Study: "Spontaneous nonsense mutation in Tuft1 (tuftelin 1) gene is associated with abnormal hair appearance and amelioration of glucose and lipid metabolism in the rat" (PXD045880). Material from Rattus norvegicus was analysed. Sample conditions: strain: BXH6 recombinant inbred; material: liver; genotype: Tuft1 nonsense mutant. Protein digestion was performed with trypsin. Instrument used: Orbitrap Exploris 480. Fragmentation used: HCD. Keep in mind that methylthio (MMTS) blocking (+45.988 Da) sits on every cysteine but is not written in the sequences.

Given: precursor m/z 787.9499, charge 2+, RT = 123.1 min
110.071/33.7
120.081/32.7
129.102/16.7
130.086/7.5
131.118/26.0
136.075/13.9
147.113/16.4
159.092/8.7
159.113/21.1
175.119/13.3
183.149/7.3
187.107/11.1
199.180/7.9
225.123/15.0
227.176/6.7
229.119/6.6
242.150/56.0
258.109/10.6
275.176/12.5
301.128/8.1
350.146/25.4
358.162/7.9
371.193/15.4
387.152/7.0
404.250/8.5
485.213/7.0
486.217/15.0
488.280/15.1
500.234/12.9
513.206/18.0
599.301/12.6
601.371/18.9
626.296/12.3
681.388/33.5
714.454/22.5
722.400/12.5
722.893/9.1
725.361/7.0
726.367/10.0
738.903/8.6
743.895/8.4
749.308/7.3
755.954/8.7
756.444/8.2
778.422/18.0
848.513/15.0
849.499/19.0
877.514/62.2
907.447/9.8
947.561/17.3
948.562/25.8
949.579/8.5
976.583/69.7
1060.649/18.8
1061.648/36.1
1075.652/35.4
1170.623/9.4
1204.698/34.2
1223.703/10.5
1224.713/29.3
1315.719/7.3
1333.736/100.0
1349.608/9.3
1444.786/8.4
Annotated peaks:
136.075 → imm Y
175.119 → y1
199.180 → int(LL-CO)
225.123 → b2-NH3
227.176 → int(LL)
229.119 → int(EV)
242.150 → b2
258.109 → int(QE)
358.162 → int(EEV)
371.193 → b3
387.152 → int(QEE)
486.217 → int(QEEV)
488.280 → y4
500.234 → b4
599.301 → b5
601.371 → y5
714.454 → y6
722.400 → y12-H2O²⁺
722.893 → y12-NH3²⁺
877.514 → y7
976.583 → y8
1075.652 → y9
1204.698 → y10
1315.719 → y11-H2O
1333.736 → y11
Suggested sequence: IQEEVVYLLEALR
Chance of being right: 99%
PTMs: none; Formula: C72H119N17O22; Calculated mass: 1573.8716 Da; Explained intensity: 49%; Bond coverage: 9 of 12; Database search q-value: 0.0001